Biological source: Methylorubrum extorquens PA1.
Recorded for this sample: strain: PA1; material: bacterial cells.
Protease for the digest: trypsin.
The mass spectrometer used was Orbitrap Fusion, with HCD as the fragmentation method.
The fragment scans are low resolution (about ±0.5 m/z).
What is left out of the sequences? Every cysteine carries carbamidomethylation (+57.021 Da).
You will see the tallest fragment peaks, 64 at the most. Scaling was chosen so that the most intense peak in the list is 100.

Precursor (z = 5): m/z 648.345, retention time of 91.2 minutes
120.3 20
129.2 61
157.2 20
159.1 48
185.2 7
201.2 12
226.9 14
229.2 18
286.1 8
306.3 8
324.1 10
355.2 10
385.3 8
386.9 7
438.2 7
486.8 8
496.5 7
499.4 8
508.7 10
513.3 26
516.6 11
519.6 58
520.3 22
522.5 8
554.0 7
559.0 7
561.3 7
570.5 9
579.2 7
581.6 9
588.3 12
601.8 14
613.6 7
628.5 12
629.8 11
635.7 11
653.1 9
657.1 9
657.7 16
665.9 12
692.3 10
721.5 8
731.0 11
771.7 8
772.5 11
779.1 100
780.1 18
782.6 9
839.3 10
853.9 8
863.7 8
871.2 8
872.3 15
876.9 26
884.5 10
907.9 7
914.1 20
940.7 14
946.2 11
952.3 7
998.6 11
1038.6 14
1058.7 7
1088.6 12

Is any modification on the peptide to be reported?
None.

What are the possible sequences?
GVEVLLLSDHVDAFWPEQLGKFEDKPLR (99%)

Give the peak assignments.
120.3 [F immonium]; 129.2 [a2]; 157.2 [b2]; 159.1 [W immonium]; 286.1 [b3]; 385.3 [y3 or b4]; 496.5 [y4-NH3]; 513.3 [y4]; 628.5 [y5]; 771.7 [y19³⁺]; 779.1 [b21³⁺ or y13²⁺]; 872.3 [y14²⁺]; 876.9 [y22³⁺]; 1038.6 [y17²⁺]

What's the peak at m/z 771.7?
m/z 771.7 is identified as y19³⁺, representing the last 19 residues (HVDAFWPEQLGKFEDKPLR), charge 3+.

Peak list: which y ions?
y4, y5, y14, y17, y19 and y22.

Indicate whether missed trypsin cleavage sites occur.
The peptide has 1, after K21.